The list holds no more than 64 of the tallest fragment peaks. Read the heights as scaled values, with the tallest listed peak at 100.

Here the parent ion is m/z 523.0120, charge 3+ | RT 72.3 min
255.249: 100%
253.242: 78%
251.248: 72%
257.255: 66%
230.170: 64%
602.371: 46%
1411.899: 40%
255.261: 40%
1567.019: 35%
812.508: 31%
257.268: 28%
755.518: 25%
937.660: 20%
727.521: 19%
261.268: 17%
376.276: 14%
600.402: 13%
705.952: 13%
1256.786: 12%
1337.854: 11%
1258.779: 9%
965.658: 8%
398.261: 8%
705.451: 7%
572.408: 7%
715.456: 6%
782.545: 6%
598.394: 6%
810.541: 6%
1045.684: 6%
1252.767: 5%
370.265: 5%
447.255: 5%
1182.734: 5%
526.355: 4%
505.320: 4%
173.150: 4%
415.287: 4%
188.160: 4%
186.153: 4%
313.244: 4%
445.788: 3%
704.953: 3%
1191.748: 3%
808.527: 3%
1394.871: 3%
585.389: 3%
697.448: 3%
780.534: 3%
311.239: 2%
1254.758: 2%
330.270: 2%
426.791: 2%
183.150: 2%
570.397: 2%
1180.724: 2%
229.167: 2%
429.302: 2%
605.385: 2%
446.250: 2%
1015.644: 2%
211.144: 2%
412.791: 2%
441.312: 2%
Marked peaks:
ion	m/z
y1	376.276
y2	505.320
y3	602.371
y4	715.456
y5	812.508
y6²⁺	585.389
b2	398.261
b3	755.518
b4²⁺	426.791
b5	965.658
b7	1191.748
y4-H2O	697.448
b6-NH3	1045.684
a2	370.265
a3	727.521
a5	937.660
precursor	1567.019
int AK[TMT6plex]P	526.355
tag ion	230.170
Putative peptide: [TMT6plex]-PAK[TMT6plex]PLPEK[TMT6plex], 99%
Modified residues: a TMT 6/10/11-plex tag on the N-terminus, a TMT 6/10/11-plex tag on K3 and a TMT 6/10/11-plex tag on K8
Matched intensity: 34%
Bonds covered: 6 of 7
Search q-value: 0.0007
Source protein: UDP-glucuronosyltransferase (A0A3Q2E862)
Location: 247-254
Order not shown by the fragments: P1-A2

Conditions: The sample is from Cyprinodon variegatus. Experimental condition: run type: fraction series; material: liver; sex: male; TMT mix: 5 ethinyl estradiol 100 ng/L pools and 5 solvent control (DMSO) pools; time: 7 days exposure. Enzymatic digestion was performed using trypsin. Acquired on LTQ Orbitrap Elite.